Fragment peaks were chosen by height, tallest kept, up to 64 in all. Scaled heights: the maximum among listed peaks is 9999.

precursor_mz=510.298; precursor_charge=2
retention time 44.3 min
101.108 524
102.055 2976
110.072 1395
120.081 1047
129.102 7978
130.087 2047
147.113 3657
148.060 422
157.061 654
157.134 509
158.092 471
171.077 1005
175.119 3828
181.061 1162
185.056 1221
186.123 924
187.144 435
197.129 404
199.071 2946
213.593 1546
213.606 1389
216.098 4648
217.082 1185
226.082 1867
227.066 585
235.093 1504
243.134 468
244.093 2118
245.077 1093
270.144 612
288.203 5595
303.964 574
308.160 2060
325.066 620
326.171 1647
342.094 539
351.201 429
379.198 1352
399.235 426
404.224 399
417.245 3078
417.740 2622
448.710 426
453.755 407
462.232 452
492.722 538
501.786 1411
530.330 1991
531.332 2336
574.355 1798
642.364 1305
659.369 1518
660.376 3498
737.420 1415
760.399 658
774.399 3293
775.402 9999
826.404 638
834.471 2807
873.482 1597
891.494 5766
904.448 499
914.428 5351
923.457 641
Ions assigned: 101.11: a(1); 129.10: y(1)-H2O; 130.09: y(1)-NH3; 147.11: y(1); 186.12: b(2); 417.74: y(8)²⁺; 501.79: parent-NH3²⁺; 574.36: y(6); 737.42: y(7); 760.40: b(8); 834.47: y(8); 873.48: b(9); 891.49: y(9)
Best hit: KGPYGLSGLK [0.99]
Mods: none | Chemical formula: C47H78N12O13 | Share of listed intensity explained: 28% | Cleavages seen: 6 of 9 | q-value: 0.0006 | Protein: Rho GTPase-activating protein 42 (Arhgap42, B2RQE8) | Species: Mus musculus | Neutral mass: 1018.581 Da | Residues whose order the peaks leave open: G5-G8
Probably co-isolated: NEDELELR/2 at m/z 509.25, with 175.12: y(1); 244.09: b(2); 288.20: y(2); 417.25: y(3); 530.33: y(4); 659.37: y(5); 774.40: y(6)

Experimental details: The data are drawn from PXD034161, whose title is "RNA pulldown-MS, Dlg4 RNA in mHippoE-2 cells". Derived from Mus musculus. Recorded for this sample: strain: mHippoE-2; material: hippocampal cell line lysate; extract: RNA pulldown, streptavidin-agarose, biotin elution. Protease used: trypsin. What were the spectra measured on? Q Exactive HF.